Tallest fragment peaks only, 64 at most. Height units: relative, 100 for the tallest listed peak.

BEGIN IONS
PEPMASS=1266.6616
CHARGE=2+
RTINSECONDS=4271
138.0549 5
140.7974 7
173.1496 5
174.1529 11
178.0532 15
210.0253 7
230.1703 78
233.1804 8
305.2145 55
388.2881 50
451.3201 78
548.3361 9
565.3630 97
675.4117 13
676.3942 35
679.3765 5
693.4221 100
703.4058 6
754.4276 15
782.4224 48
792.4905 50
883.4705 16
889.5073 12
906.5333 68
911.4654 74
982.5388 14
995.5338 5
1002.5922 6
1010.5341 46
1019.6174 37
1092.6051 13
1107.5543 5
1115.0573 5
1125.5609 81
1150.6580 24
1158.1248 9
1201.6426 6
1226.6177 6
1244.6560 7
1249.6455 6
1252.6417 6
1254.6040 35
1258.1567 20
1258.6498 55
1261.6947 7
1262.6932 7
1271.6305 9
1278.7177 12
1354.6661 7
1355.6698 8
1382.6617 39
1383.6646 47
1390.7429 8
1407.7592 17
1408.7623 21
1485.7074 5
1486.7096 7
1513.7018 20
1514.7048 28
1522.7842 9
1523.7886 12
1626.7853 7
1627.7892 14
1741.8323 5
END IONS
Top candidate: MSMK(tmtpro)EVDEQMLNVQNK(tmtpro) - 0.99
Modifications: a TMTpro tag on K4 and a TMTpro tag on K16 | Formula: C94[13C]14H184N24[15N]4O34S3 | Calculated monoisotopic mass: 2531.3043 Da | Precursor mass error: +1.7 ppm | Share of listed intensity explained: 81% | Cleavages seen: 12 of 15 | Neutral mass: 2531.309 Da
Fragment ions: cleaved tag 305.2145; y1 451.3201; y2-NH3 548.3361; y2 565.3630; y3-H2O 675.4117; y3-NH3 676.3942; y3 693.4221; a4 754.4276; b4 782.4224; y4 792.4905; a5 883.4705; y5-NH3 889.5073; y5 906.5333; b5 911.4654; a6 982.5388; y6-NH3 1002.5922; b6 1010.5341; y6 1019.6174; b7-H2O 1107.5543; b7 1125.5609; y7 1150.6580; b8 1254.6040; precursor-NH3++ 1258.1567; precursor-NH3++ M+1 1258.6498; y8-NH3 1261.6947; y8-NH3 M+1 1262.6932; y8 1278.7177; a9 1354.6661; a9 M+1 1355.6698; b9 1382.6617; b9 M+1 1383.6646; y9-NH3 1390.7429; y9 1407.7592; y9 M+1 1408.7623; a10 1485.7074; a10 M+1 1486.7096; b10 1513.7018; b10 M+1 1514.7048; y10 1522.7842; y10 M+1 1523.7886; b11 1626.7853

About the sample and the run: Species in the dataset: Acyrthosiphon pisum and Mus musculus. The sample: material: tissue membrane protein fraction (pooled TMT mix of six tissues); tmt channels: kidney, heart, brain, liver, brown adipose tissue, white adipose tissue (2 replicates each), tissue mixture; extract: SDC-ACE enriched de-palmitoylated peptides; method: TMTpro labelling, high pH RP fractionation, Orbitrap Exploris 480, HCD; fraction: high pH fraction 04. The proteins were cleaved with trypsin. The fragments were produced by HCD.